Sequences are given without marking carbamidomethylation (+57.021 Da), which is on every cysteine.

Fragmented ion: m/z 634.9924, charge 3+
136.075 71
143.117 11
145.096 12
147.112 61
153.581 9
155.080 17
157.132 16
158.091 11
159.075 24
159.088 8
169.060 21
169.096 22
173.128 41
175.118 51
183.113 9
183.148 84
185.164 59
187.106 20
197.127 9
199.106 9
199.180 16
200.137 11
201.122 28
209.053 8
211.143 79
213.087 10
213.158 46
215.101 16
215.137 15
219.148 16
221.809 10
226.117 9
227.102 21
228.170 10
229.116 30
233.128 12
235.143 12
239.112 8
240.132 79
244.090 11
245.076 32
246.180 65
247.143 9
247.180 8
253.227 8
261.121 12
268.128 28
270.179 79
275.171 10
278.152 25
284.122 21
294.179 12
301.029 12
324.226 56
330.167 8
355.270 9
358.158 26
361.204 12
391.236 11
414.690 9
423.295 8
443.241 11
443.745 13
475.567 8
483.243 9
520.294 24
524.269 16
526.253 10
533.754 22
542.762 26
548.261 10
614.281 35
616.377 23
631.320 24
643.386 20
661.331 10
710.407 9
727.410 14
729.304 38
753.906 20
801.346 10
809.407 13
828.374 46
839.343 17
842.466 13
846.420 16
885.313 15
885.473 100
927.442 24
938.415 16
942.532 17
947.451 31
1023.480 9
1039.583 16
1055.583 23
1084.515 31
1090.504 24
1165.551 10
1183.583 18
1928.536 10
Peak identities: 147.11 y1 | 246.18 y2 | 361.20 y3 | 524.27 y4 | 661.33 y5 | 846.42 y7 | 947.45 y8 | 1084.52 y9 | 542.76 y9++ | 1183.58 y10 | 753.91 y13++ | 169.06 b2 | 268.13 b3 | 228.17 y2-H2O | 533.75 y9-H2O++ | 809.41 y14-H2O++ | 240.13 a3 | 324.23 PLL internal | 423.30 PLLV internal | 136.08 immonium Y
Leading candidate: (-17.03)-QGVEPLLVHTGQHYDVK
Certainty: near certain, 99%
Modifications: cyclisation to pyroglutamate on the N-terminus; Monoisotopic mass: 1901.9636 Da; Share of listed intensity explained: 27%; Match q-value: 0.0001; Protein match: UDP-N-acetylglucosamine 2-epimerase-like protein (NITMOv2_3399, A0A0K2GFR0); Location: 27-43; Taxon: Nitrospira moscoviensis; Neutral mass: 1901.955 Da; Order not shown by the fragments: Q1-G2, P5-L7, G11-Q12

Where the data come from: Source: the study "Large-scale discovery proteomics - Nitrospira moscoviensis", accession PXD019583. Source species: Nitrospira moscoviensis. The sample was digested using trypsin. Mass spectrometer used: Q Exactive.